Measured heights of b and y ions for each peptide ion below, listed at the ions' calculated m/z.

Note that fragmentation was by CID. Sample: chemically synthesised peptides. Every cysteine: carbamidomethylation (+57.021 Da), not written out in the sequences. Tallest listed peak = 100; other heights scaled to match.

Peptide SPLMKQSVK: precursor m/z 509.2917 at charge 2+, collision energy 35
```
> 147.113,8 y1
> 185.092,11 b2
> 246.181,5 y2
> 298.176,34 b3
> 333.213,11 y3
> 360.707,8 y6^2
> 417.249,84 y7^2
> 429.217,21 b4
> 436.239,11 b8^2
> 461.272,26 y4
> 465.776,89 y8^2
> 557.312,16 b5
> 589.367,68 y5
> 685.370,13 b6
> 720.407,100 y6
> 772.402,13 b7
> 833.491,50 y7
> 871.471,53 b8
```

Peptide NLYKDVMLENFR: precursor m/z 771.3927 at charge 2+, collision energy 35
```
> 228.134,2 b2
> 322.187,3 y2
> 391.198,21 b3
> 432.718,3 b7^2
> 436.230,12 y3
> 512.250,1 y8^2
> 519.293,2 b4
> 565.273,18 y4
> 576.298,17 y9^2
> 634.320,12 b5
> 657.829,62 y10^2
> 678.357,24 y5
> 684.337,1 b11^2
> 714.371,10 y11^2
> 733.388,15 b6
> 809.397,48 y6
> 864.428,6 b7
> 908.466,35 y7
> 977.512,6 b8
> 1023.493,100 y8
> 1106.555,6 b9
> 1151.588,49 y9
> 1220.598,2 b10
> 1314.651,23 y10
> 1367.666,3 b11
```

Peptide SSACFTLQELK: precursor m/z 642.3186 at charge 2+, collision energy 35
```
> 246.108,5 b3
> 260.197,10 y2
> 389.239,23 y3
> 406.139,18 b4
> 517.298,44 y4
> 519.768,55 y8^2
> 553.208,19 b5
> 555.287,79 y9^2
> 598.803,13 y10^2
> 630.382,65 y5
> 654.255,6 b6
> 731.430,74 y6
> 767.339,18 b7
> 878.498,100 y7
> 895.398,16 b8
> 1024.440,15 b9
> 1038.529,50 y8
> 1109.566,13 y9
> 1137.525,31 b10
```

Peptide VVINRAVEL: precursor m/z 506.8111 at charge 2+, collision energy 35
```
> 199.144,18 b2
> 261.145,18 y2
> 312.228,2 b3
> 360.213,5 y3
> 376.742,8 b7^2
> 407.743,15 y7^2
> 426.271,2 b4
> 431.250,8 y4
> 441.264,58 b8^2
> 582.372,8 b5
> 587.351,2 y5
> 653.409,18 b6
> 701.394,15 y6
> 752.478,100 b7
> 814.478,62 y7
> 881.520,27 b8
```

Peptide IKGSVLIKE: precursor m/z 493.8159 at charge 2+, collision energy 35
```
> 148.060,2 y1
> 242.186,17 b2
> 243.158,3 b5^2
> 276.155,21 y2
> 301.200,1 y5^2
> 386.240,2 b4
> 389.239,6 y3
> 420.289,4 b8^2
> 437.274,42 y8^2
> 485.308,16 b5
> 502.324,4 y4
> 598.392,11 b6
> 601.392,4 y5
> 688.424,4 y6
> 711.476,42 b7
> 745.445,100 y7
> 839.571,8 b8
> 873.540,4 y8
```

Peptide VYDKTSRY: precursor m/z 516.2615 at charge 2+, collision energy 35
```
> 182.081,3 y1
> 263.139,20 b2
> 263.635,2 y4^2
> 327.682,13 y5^2
> 338.182,3 y2
> 378.166,19 b3
> 385.196,50 y6^2
> 425.214,100 y3
> 466.727,89 y7^2
> 526.262,77 y4
> 607.309,7 b5
> 654.357,48 y5
> 769.384,99 y6
> 850.442,2 b7
> 932.447,5 y7
```

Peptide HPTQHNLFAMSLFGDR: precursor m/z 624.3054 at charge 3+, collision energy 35
```
> 235.119,9 b2
> 290.146,3 y2
> 301.146,3 b5^2
> 336.167,1 b3
> 347.167,18 y3
> 358.167,42 b6^2
> 413.200,3 y7^2
> 414.709,69 b7^2
> 464.225,3 b4
> 488.243,64 b8^2
> 494.236,56 y4
> 522.253,3 y9^2
> 523.762,100 b9^2
> 578.795,8 y10^2
> 589.282,49 b10^2
> 601.284,14 b5
> 607.320,30 y5
> 632.798,13 b11^2
> 689.340,20 b12^2
> 694.352,53 y6
> 704.346,3 y12^2
> 715.327,3 b6
> 762.874,27 b13^2
> 791.385,6 b14^2
> 818.899,17 y14^2
> 825.392,49 y7
> 828.411,6 b7
> 848.899,4 b15^2
> 867.425,41 y15^2
> 896.429,52 y8
> 975.480,2 b8
> 1043.498,41 y9
> 1046.517,4 b9
> 1156.582,6 y10
```

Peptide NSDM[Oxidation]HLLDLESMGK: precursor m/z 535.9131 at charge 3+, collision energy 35
```
> 202.082,9 b2
> 204.134,4 y2
> 211.607,3 y4^2
> 276.128,4 y5^2
> 301.105,1 b5^2
> 317.109,1 b3
> 332.670,4 y6^2
> 335.175,4 y3
> 357.647,6 b6^2
> 390.184,10 y7^2
> 414.189,16 b7^2
> 422.207,25 y4
> 446.726,10 y8^2
> 464.145,4 b4
> 471.703,19 b8^2
> 503.268,9 y9^2
> 528.245,33 b9^2
> 551.249,26 y5
> 571.797,7 y10^2
> 592.766,9 b10^2
> 601.203,12 b5
> 636.282,6 b11^2
> 645.315,68 y11^2
> 664.333,28 y6
> 701.802,9 b12^2
> 702.828,100 y12^2
> 714.288,6 b6
> 730.313,23 b13^2
> 746.345,55 y13^2
> 779.360,52 y7
> 827.372,9 b7
> 892.444,17 y8
> 942.399,4 b8
> 1005.529,3 y9
> 1055.483,1 b9
```

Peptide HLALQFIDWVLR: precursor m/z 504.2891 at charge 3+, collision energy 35
```
> 175.119,6 y1
> 251.150,1 b2
> 282.169,11 b5^2
> 287.179,6 y4^2
> 288.203,19 y2
> 322.187,1 b3
> 344.692,8 y5^2
> 355.703,29 b6^2
> 387.271,19 y3
> 401.235,20 y6^2
> 412.245,96 b7^2
> 435.271,9 b4
> 469.758,14 b8^2
> 474.769,22 y7^2
> 563.330,51 b5
> 573.351,28 y4
> 612.332,47 b10^2
> 630.859,1 y10^2
> 668.874,29 b11^2
> 688.378,100 y5
> 710.398,59 b6
> 801.462,13 y6
> 823.482,8 b7
> 938.509,7 b8
> 948.530,9 y7
> 1124.589,1 b9
```

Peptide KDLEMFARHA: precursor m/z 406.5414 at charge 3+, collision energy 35
```
> 227.114,14 y2
> 243.632,3 b4^2
> 244.129,2 b2
> 301.164,15 y5^2
> 357.213,2 b3
> 366.684,37 y6^2
> 383.215,25 y3
> 431.205,8 y7^2
> 454.252,48 y4
> 486.256,13 b4
> 487.747,36 y8^2
> 496.255,3 b8^2
> 545.261,100 y9^2
> 564.785,34 b9^2
> 601.320,34 y5
> 617.296,13 b5
> 732.361,8 y6
> 764.365,1 b6
> 861.404,2 y7
> 974.488,1 y8
```

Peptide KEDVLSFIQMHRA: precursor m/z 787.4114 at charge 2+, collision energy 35
```
> 246.156,8 y2
> 258.145,13 b2
> 336.682,3 b6^2
> 373.172,16 b3
> 383.215,21 y3
> 410.216,2 b7^2
> 451.737,2 y7^2
> 466.758,3 b8^2
> 472.240,15 b4
> 495.253,3 y8^2
> 514.255,41 y4
> 551.795,8 y9^2
> 585.324,95 b5
> 596.308,2 b10^2
> 601.329,11 y10^2
> 642.314,75 y5
> 658.843,38 y11^2
> 664.837,5 b11^2
> 672.356,16 b6
> 723.364,62 y12^2
> 742.888,90 b12^2
> 755.398,100 y6
```

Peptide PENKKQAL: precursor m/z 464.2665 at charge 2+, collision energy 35
```
> 203.139,5 y2
> 227.103,23 b2
> 299.171,3 b5^2
> 331.198,3 y3
> 341.146,9 b3
> 351.219,10 y6^2
> 363.201,15 b6^2
> 398.719,100 b7^2
> 415.740,10 y7^2
> 459.293,4 y4
> 469.241,5 b4
> 587.388,7 y5
> 597.336,8 b5
> 701.430,41 y6
> 725.394,5 b6
> 796.431,2 b7
> 830.473,7 y7
```

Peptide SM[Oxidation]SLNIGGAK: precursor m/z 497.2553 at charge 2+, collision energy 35
```
> 218.150,7 y2
> 235.075,22 b2
> 275.171,3 y3
> 322.107,5 b3
> 332.193,12 y4
> 435.191,3 b4
> 445.277,7 y5
> 453.739,6 y9^2
> 549.234,2 b5
> 559.320,16 y6
> 662.318,4 b6
> 672.404,14 y7
> 719.339,1 b7
> 759.436,100 y8
> 847.398,1 b9
```

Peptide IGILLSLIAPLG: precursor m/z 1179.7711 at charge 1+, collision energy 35
```
> 397.281,5 b4
> 470.297,3 y5
> 510.365,5 b5
> 597.397,5 b6
> 670.413,2 y7
> 710.481,13 b7
> 823.565,15 b8
> 894.602,82 b9
> 896.582,4 y9
> 991.655,45 b10
> 1009.666,2 y10
> 1066.687,17 y11
> 1104.739,100 b11
```